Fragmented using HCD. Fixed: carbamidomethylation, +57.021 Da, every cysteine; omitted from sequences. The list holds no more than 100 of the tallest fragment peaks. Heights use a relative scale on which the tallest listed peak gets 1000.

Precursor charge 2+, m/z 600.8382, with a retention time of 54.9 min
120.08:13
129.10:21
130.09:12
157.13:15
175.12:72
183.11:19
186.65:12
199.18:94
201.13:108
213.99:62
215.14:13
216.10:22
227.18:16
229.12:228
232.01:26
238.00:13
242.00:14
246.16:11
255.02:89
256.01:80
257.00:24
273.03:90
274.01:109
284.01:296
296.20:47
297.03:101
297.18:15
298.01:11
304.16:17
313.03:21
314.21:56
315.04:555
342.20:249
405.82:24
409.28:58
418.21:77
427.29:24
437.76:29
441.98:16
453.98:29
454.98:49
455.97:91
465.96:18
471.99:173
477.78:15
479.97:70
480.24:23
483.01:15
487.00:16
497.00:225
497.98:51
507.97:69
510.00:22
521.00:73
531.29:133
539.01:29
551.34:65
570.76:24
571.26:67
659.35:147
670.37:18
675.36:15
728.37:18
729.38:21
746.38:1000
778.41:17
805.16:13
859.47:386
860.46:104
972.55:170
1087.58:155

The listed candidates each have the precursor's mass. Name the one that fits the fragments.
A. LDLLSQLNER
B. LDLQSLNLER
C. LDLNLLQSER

Choose A, LDLLSQLNER. Looking at matched b and y ions, we get 12 for A, 9 for B and 7 for C.

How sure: very strong
Ions assigned:
| m/z | ion |
|---|---|
| 175.12 | y1+ +R |
| 304.16 | y2+ +E |
| 418.21 | y3+ +N |
| 531.29 | y4+ +L |
| 659.35 | y5+ +Q |
| 746.38 | y6+ +S |
| 859.47 | y7+ +L |
| 972.55 | y8+ +L |
| 1087.58 | y9+ +D |
| 229.12 | b2+ +LD |
| 342.20 | b3+ +L |
| 670.37 | b6+ +LSQ |
| 728.37 | y6-H2O+ |
| 477.78 | y8-H2O++ |
| 201.13 | a2+ |
| 314.21 | a3+ |
| 199.18 | internal-LL-CO |
| 216.10 | internal-SQ |
| 227.18 | internal-LL |